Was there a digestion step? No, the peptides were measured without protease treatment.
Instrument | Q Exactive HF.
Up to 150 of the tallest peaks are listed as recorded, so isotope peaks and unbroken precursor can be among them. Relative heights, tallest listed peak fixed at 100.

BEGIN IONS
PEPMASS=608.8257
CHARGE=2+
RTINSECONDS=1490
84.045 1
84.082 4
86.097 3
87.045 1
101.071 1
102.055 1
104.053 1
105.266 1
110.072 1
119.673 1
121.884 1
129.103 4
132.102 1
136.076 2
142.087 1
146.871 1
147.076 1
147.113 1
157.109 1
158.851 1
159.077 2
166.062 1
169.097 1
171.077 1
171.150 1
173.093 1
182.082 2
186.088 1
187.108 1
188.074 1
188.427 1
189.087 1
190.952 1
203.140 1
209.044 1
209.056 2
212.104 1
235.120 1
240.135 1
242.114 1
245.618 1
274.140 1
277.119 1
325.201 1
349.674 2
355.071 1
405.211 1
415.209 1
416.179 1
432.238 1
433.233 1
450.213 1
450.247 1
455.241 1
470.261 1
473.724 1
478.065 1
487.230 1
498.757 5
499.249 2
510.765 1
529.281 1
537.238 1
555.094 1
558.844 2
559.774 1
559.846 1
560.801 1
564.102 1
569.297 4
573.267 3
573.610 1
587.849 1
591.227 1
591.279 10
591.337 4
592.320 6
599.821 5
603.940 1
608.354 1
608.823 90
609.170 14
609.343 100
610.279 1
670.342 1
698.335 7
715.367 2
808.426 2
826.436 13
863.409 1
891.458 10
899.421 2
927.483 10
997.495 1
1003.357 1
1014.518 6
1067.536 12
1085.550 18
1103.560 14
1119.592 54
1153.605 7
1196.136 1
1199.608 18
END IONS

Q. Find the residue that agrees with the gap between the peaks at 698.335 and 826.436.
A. The gap equals 128.101 and corresponds to lysine (K), which has a residue mass of 128.095.

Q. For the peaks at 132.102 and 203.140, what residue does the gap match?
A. The residue matching the gap of 71.038 is alanine (A), residue mass 71.037.

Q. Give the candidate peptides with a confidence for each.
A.
  RQFHEKTSAL, probability 0.99

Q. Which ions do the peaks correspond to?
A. 132.102 is y1; 203.140 is y2; 432.238 is b3; 569.297 is b4; 698.335 is b5; 349.674 is b5^2; 826.436 is b6; 927.483 is b7; 1014.518 is b8; 1085.550 is b9; 415.209 is b3-NH3; 808.426 is b6-H2O; 405.211 is b6-NH3^2; 455.241 is b7-H2O^2; 997.495 is b8-NH3; 498.757 is b8-H2O^2; 499.249 is b8-NH3^2; 1067.536 is b9-H2O; 670.342 is a5; 599.821 is p-H2O^2; 84.045 is immonium E-H2O; 84.082 is immonium K-NH3; 86.097 is immonium L/I; 101.071 is immonium Q; 102.055 is immonium E; 110.072 is immonium H

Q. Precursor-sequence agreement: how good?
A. With a calculated m/z of 608.8253, the error comes to +0.7 ppm.